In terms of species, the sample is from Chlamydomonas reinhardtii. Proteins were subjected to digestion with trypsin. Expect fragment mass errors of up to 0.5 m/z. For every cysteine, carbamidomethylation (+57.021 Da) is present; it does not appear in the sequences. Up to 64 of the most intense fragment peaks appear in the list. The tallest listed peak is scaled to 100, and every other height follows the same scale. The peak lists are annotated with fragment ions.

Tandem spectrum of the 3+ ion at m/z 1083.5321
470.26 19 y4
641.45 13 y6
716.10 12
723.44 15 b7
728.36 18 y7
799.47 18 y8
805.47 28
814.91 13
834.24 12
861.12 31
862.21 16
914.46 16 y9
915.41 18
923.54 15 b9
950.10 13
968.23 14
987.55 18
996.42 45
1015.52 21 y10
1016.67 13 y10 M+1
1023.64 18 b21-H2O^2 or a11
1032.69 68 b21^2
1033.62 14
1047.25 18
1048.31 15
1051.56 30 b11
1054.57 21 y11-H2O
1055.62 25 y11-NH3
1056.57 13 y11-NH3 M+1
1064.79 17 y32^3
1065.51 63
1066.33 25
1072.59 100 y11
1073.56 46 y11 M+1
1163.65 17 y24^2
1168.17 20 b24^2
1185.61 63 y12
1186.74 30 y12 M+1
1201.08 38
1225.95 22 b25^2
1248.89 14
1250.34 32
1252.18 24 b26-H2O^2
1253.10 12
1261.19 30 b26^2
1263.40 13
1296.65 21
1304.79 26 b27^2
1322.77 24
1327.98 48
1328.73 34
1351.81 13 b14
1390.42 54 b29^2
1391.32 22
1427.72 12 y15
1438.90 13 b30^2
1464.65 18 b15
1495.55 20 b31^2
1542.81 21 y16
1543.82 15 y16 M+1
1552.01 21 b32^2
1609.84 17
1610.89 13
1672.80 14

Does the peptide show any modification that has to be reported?
Negative.

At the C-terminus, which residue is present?
Lysine [K].

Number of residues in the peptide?
A total of 33 residues.

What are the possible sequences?
GHAVVCVAEGAGQDILEDGGQIGTDASGNPILK, 0.99

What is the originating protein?
Phosphofructokinase domain-containing protein (CHLRE_12g553250v5, A8IYM0), residues 377 to 409.

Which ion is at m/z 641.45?
The ion observed at m/z 641.45 is y6. It represents the last 6 residues (GNPILK), charge 1+.

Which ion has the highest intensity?
The ion observed at m/z 1072.59 is y11. It represents the last 11 residues (GTDASGNPILK), charge 1+.

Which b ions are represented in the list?
b7, b9, b11, b14, b15, b21, b24, b25, b26, b27, b29, b30, b31 and b32.